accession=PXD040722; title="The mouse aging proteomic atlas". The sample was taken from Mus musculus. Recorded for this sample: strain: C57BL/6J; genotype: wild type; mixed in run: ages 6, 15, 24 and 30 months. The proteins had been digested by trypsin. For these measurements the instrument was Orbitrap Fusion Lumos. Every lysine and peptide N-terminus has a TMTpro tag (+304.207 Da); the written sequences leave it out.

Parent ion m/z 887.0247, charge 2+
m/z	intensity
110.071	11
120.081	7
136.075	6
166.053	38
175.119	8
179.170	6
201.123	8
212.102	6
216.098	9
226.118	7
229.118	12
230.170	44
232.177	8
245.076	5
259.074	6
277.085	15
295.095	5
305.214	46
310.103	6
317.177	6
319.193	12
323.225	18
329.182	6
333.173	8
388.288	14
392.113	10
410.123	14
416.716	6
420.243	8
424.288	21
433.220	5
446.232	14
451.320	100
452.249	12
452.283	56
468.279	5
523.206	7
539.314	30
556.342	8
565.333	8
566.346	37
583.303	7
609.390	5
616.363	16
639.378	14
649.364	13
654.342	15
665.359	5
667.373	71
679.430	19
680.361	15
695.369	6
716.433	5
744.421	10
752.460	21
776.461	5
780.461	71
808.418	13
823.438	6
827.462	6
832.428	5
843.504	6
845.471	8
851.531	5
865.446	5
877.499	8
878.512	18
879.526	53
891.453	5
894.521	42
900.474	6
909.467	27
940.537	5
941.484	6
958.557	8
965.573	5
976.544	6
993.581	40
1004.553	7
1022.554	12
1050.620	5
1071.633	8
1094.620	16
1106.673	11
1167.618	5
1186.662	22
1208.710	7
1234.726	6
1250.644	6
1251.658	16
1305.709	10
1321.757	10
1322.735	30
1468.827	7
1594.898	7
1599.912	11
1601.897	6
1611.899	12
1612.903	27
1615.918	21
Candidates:
  FSQIVNTLDK, 0.99
Chemical formula: C68[13C]14H135N15[15N]4O23 | Calculated monoisotopic mass: 1772.0329 Da | Precursor error: +1.1 ppm | Share of listed intensity explained: 50% | Bond coverage: 8 of 9 | Organism: Mus musculus | Residues whose order the peaks leave open: N6-T7
Ion assignments: imm F at 120.08 | LD-28 internal at 201.12 | SQ internal at 216.10 | LD internal at 229.12 | tag ion at 305.21 | SQI internal at 329.18 | a1 at 424.29 | y1 at 451.32 | b1 at 452.28 | b2 at 539.31 | y2 at 566.35 | a3 at 639.38 | b3-18 at 649.36 | b3 at 667.37 | y3 at 679.43 | a4 at 752.46 | b4 at 780.46 | a5 at 851.53 | y5-17 at 877.50 | p-17^2 at 878.51 | b5 at 879.53 | y5 at 894.52 | b6-17 at 976.54 | b7 at 1094.62 | y7 at 1106.67 | y8 at 1234.73 | b9-17 at 1305.71 | y9 at 1321.76 | b9 at 1322.74